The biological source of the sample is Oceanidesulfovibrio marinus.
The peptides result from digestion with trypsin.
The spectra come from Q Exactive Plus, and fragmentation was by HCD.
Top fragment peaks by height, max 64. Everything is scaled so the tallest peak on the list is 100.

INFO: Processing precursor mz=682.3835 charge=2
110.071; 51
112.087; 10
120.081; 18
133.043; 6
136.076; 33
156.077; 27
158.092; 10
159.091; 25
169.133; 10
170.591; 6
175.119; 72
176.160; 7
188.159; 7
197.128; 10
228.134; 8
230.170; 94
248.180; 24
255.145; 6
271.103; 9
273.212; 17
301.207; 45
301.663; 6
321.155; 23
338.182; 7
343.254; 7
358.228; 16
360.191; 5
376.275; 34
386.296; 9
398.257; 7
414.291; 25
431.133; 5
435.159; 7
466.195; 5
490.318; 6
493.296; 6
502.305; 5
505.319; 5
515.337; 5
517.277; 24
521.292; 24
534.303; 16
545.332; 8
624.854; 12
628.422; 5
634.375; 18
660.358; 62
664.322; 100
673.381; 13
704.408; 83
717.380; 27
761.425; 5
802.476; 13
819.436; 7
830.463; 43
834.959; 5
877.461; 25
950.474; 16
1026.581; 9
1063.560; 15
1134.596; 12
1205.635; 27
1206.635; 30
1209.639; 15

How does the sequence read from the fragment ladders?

With m/z 682.3835 and charge 2+, the precursor has a neutral mass of 1362.752 Da.

y series, C-terminal residue first, counted from water plus a proton (19.018):
y1 175.119: +156.101 = R
y2 338.182: +163.063 = Y
y4 534.303: +196.121 = a gap that may be P + V (this step gives no order)
y6 704.408: +170.105 = a gap that may be A + V, or G + L/I (this step gives no order)
y7 819.436: +115.028 = D
y8 950.474: +131.038 = M
y9 1063.560: +113.086 = L/I
From: last y ion; to: whole peptide (MH+); difference: 300.20 = A with the terminal +229.16

b ions, from the N-terminus, starting at a proton (1.007):
b1 301.207: +300.200 = A with the terminal +229.16
b2 414.291: +113.084 = L/I
b3 545.332: +131.041 = M
b4 660.358: +115.026 = D
b5 717.380: +57.022 = G
b6 830.463: +113.083 = L/I
b8 1026.581: +196.118 = a gap that may be P + V (this step gives no order)
Spacing between the final b ion and MH+ minus water: 319.17 = a gap that may be R + Y (this step gives no order)

Result: [TMT6plex]-ALMDGL[196.118 Da]YR, incomplete where a mass is shown. L = Leu or Ile.

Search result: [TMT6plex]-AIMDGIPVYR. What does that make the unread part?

The gap of 196.118 is PV, calculated 196.121.
The whole peptide comes to 1362.753 Da, against 1362.752 measured.

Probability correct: 0.99
Ions assigned: 230.170 [whole tag], 704.408 [y(6)], 175.119 [y(1)], 660.358 [b(4)], 301.207 [b(1)], 830.463 [b(6)], 136.076 [imm. Y], 717.380 [b(5)], 414.291 [b(2)], 517.277 [y(4)-NH3], 321.155 [y(2)-NH3], 273.212 [a(1)], 534.303 [y(4)], 950.474 [y(8)], 1063.560 [y(9)], 673.381 [precursor-H2O²⁺], 158.092 [y(1)-NH3], 169.133 [int. PV-CO], 112.087 [imm. R-NH3], 197.128 [int. PV], 386.296 [a(2)], 1026.581 [b(8)], 545.332 [b(3)], 338.182 [y(2)], 819.436 [y(7)], 360.191 [int. PVY]